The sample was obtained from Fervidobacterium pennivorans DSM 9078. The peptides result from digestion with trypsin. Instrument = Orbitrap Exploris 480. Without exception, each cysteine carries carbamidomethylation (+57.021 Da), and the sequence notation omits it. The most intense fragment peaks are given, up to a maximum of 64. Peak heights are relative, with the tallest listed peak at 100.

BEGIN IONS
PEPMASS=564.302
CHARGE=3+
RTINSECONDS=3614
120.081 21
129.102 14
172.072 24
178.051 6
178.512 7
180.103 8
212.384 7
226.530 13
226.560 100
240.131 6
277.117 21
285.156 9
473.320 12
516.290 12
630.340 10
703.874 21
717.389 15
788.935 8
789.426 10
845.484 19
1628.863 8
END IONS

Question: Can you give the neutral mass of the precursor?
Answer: The value is 1689.884 Da, the product of (m/z − 1.00728) and 3.

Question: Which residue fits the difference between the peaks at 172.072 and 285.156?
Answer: The difference is 113.084, which corresponds to leucine or isoleucine (L/I), residue mass 113.084.

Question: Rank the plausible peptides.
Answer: NGIFEVWKEDGKLR
Match confidence: 99%

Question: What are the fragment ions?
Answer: 120.081 -> imm. F | 172.072 -> b2 | 277.117 -> internal FE | 285.156 -> b3 | 473.320 -> y4 | 516.290 -> y8^2 | 630.340 -> y10^2 | 703.874 -> y11^2 | 717.389 -> y6 | 788.935 -> y13^2 | 845.484 -> y7

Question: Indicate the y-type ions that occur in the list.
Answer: y4, y6, y7, y8, y10, y11 and y13.

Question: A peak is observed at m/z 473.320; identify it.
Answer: m/z 473.320 corresponds to y4, i.e. the last 4 residues (GKLR), charge 1+.

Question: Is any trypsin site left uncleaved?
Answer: Cleavage was missed after K8 and K12, for a total of 2.

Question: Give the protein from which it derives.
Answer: Glycoside hydrolase family 13 (Ferpe_1722, H9UE35), residues 224 to 237.